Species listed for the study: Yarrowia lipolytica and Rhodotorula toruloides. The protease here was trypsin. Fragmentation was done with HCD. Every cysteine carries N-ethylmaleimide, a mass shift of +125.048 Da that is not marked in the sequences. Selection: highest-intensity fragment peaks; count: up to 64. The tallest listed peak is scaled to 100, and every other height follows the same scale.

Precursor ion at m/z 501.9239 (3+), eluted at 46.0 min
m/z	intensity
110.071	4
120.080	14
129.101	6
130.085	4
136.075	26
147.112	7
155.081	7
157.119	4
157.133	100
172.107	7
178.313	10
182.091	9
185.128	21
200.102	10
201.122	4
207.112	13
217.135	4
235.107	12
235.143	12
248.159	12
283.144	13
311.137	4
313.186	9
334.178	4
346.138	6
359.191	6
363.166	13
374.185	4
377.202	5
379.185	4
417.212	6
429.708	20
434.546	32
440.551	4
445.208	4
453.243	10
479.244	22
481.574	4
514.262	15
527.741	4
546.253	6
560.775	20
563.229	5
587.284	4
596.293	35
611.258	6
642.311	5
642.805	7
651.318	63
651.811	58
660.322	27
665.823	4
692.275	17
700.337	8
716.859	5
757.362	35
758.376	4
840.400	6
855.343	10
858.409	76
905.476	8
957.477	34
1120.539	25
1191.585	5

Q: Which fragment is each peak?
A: 110.07: imm(H); 129.10: y1-H2O; 130.09: y1-NH3; 136.08: imm(Y); 147.11: y1; 157.13: a2; 172.11: internal QA-CO; 185.13: b2; 200.10: internal QA; 201.12: internal VT; 207.11: internal AY-CO; 235.11: internal AY; 248.16: y2; 313.19: b3; 334.18: internal AYV; 359.19: y3-H2O; 363.17: internal QAY; 377.20: y3; 379.19: y6++; 429.71: y7++; 440.55: y11+++; 479.24: y8++; 514.26: y4; 560.78: y9++; 587.28: y10-H2O++; 596.29: y10++; 651.32: y11-H2O++; 651.81: y11-NH3++; 660.32: y11++; 700.34: y5; 716.86: y12++; 757.36: y6; 840.40: y7-H2O; 858.41: y7; 957.48: y8; 1120.54: y9; 1191.59: y10

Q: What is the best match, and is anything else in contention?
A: AIQAYVTGWHETK
Estimated confidence: 0.99
Runners-up: none found